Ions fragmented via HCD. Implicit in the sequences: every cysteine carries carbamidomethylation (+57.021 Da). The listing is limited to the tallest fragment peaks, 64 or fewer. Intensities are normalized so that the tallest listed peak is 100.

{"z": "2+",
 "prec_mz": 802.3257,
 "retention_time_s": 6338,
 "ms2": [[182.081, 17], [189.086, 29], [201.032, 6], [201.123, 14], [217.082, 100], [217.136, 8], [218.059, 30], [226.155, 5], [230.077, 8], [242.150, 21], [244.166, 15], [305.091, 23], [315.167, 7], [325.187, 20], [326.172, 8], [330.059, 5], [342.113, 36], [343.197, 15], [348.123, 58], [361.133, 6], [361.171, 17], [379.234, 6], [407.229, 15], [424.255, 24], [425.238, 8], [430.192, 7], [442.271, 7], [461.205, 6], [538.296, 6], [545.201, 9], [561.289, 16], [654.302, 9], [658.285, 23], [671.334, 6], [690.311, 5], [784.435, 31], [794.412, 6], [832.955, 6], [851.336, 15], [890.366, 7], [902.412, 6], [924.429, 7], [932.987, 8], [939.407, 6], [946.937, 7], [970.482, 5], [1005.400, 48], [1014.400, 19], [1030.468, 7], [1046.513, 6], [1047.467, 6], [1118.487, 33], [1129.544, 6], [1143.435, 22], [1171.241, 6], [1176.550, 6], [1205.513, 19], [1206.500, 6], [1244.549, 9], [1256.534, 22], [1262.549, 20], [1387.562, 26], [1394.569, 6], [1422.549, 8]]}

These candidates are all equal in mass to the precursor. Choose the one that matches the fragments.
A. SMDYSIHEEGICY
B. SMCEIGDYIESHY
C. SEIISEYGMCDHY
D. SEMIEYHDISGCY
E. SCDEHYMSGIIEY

Option: D; peptide: SEMIEYHDISGCY. The b and y ion matches total 4 for A, 2 for B, 4 for C, 16 for D and 2 for E.

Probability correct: 99%
Labelled peaks: 182.081 is y1 | 189.086 is a2 | 201.123 is internal-IS | 217.082 is b2 | 218.059 is internal-GC | 305.091 is internal-SGC | 342.113 is y2 | 348.123 is b3 | 461.205 is b4 | 545.201 is internal-EYHD | 851.336 is y7 | 890.366 is b7 | 1005.400 is b8 | 1014.400 is y8 | 1118.487 is b9 | 1143.435 is y9 | 1205.513 is b10 | 1256.534 is y10 | 1262.549 is b11 | 1387.562 is y11 | 1394.569 is a12 | 1422.549 is b12